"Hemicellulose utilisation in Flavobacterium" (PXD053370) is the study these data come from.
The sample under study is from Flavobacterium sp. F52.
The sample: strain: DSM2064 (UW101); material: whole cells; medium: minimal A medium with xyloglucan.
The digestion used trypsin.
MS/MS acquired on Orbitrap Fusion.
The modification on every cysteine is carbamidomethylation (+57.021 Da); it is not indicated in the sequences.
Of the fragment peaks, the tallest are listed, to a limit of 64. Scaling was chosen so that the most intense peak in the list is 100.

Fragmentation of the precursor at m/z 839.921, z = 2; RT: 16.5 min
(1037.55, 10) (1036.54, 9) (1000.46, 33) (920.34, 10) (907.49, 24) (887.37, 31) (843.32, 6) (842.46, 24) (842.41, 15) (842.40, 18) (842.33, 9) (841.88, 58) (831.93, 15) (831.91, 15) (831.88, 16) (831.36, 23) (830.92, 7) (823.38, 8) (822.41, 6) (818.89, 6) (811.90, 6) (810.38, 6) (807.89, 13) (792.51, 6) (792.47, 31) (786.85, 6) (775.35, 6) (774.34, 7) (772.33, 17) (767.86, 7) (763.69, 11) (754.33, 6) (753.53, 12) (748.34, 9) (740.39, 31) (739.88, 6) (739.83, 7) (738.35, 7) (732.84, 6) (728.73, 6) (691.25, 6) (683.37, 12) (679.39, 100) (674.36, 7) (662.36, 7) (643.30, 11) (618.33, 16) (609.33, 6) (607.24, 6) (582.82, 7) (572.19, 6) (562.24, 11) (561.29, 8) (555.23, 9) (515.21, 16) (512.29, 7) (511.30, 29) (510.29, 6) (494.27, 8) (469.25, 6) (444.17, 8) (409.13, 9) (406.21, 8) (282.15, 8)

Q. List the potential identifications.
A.
1) AENEAKEDIPAPAPAR: 99%

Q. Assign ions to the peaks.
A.
444.17  b4
494.27  y5-NH3
511.30  y5
515.21  b5
582.82  y11++
609.33  y12-H2O++
618.33  y12++
643.30  b6
662.36  y7-NH3
679.39  y7
739.88  y14++
754.33  b7-H2O
772.33  b7
792.47  y8
830.92  parent-H2O++
887.37  b8
907.49  y9
1000.46  b9
1036.54  y10
1037.55  y10 13C